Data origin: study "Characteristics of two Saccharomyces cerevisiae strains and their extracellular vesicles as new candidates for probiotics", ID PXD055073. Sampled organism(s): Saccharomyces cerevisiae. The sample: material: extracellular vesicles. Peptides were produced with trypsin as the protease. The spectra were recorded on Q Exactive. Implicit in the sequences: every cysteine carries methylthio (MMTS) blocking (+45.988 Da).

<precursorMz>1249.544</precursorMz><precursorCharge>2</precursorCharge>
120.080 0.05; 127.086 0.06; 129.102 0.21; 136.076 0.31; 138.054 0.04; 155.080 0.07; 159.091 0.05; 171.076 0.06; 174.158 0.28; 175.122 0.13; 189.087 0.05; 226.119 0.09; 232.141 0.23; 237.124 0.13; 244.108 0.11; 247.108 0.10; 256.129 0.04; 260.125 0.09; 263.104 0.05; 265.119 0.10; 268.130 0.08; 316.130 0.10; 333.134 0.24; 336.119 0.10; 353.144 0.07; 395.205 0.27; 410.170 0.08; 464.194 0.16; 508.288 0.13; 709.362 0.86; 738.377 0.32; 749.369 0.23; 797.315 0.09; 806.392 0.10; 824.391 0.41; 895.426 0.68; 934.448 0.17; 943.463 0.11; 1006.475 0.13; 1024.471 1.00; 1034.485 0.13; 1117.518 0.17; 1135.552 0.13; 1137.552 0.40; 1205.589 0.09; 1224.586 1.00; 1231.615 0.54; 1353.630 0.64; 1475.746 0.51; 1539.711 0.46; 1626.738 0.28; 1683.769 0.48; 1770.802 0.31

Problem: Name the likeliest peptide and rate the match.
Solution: {"YTYGDQSGSWESIEADGGSIYGR": 0.99}

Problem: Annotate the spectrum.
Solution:
y1: 175.12
y2: 232.14
y3: 395.21
y4: 508.29
y7: 709.36
y8: 824.39
y9: 895.43
y10: 1024.47
y11: 1137.55
y12: 1224.59
y13: 1353.63
y14: 1539.71
y15: 1626.74
y16: 1683.77
y17: 1770.80
b2: 265.12
b2-H2O: 247.11
b3-H2O: 410.17
b7-H2O: 797.32
a2: 237.12
int(WE): 316.13
int(YGD): 336.12
Imm-Y: 136.08
Imm-W: 159.09

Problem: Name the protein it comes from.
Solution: Congo red hypersensitive protein 1 (CRH1, P53301), residues 263 to 285.

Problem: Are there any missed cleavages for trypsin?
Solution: The peptide contains none.

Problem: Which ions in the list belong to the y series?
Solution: y1, y2, y3, y4, y7, y8, y9, y10, y11, y12, y13, y14, y15, y16 and y17.